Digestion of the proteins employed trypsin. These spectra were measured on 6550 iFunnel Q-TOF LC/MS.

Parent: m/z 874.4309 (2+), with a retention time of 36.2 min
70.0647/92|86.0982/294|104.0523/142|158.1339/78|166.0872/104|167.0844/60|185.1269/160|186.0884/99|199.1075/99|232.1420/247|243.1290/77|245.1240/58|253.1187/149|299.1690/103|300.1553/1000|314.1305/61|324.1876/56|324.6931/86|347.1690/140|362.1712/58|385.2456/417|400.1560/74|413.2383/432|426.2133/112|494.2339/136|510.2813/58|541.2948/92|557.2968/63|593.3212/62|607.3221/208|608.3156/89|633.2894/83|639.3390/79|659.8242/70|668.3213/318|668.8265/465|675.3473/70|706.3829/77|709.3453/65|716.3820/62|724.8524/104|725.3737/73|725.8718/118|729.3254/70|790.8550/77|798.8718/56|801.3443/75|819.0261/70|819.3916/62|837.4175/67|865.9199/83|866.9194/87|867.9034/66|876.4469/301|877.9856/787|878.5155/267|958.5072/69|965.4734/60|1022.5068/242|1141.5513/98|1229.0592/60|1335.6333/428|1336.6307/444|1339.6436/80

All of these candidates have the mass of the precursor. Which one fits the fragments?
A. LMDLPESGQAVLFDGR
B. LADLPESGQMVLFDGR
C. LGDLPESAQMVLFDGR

Choose B, LADLPESGQMVLFDGR.

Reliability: 99%
What each peak is:
m/z 70.0647: imm. P
m/z 86.0982: imm. L/I
m/z 104.0523: imm. M
m/z 185.1269: b2
m/z 186.0884: internal-GQ
m/z 232.1420: y2
m/z 300.1553: b3
m/z 347.1690: y3
m/z 385.2456: a4
m/z 413.2383: b4
m/z 494.2339: y4
m/z 607.3221: y5
m/z 639.3390: b6
m/z 668.3213: y12^2+
m/z 668.8265: y12^2+ isotope
m/z 706.3829: y6
m/z 724.8524: y13^2+
m/z 837.4175: y7
m/z 865.9199: precursor-NH3^2+
m/z 965.4734: y8
m/z 1022.5068: y9
m/z 1141.5513: b11
m/z 1335.6333: y12
m/z 1336.6307: y12 isotope